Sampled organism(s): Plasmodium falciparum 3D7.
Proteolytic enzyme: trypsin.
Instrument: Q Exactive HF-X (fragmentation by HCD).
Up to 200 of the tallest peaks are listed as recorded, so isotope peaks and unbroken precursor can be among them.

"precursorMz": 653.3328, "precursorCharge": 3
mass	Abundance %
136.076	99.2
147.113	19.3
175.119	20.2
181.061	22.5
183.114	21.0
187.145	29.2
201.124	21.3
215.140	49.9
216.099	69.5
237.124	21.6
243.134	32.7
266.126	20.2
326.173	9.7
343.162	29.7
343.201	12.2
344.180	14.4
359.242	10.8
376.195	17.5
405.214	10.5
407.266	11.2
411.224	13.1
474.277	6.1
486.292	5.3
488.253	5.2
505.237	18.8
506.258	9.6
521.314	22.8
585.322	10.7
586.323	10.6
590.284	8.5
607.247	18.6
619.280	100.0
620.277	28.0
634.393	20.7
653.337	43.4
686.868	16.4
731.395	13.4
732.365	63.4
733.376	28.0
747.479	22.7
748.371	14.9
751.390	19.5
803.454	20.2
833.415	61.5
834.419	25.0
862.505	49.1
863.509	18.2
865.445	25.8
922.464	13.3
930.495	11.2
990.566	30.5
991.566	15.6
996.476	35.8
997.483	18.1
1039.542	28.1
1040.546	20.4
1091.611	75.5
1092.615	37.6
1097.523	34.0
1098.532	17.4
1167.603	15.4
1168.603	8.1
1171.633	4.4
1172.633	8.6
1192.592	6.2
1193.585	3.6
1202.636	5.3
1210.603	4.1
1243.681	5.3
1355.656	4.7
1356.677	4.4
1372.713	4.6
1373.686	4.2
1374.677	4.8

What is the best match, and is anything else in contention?
#1 IETLQYLTYTINENSR: very strong

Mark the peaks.
136.076,imm Y
175.119,y1
215.140,a2
243.134,b2
326.173,b3-H2O
343.201,int(TLQ)
344.180,b3
376.195,y3
405.214,int(LQY)
505.237,y4
506.258,int(TLQY)
585.322,b5
619.280,y5
653.337,p³⁺
732.365,y6
833.415,y7
834.419,y7 iso1
996.476,y8
997.483,y8 iso1
1097.523,y9
1098.532,y9 iso1
1192.592,y10-H2O
1210.603,y10
1355.656,y11-H2O
Another precursor seems to contribute: SQTQDLLNFLK, charge 2, m/z 653.85; its peaks: y1 147.113, b2 216.099, y3 407.266, y5 634.393, y6 747.479, y7 862.505, y8 990.566, y9 1091.611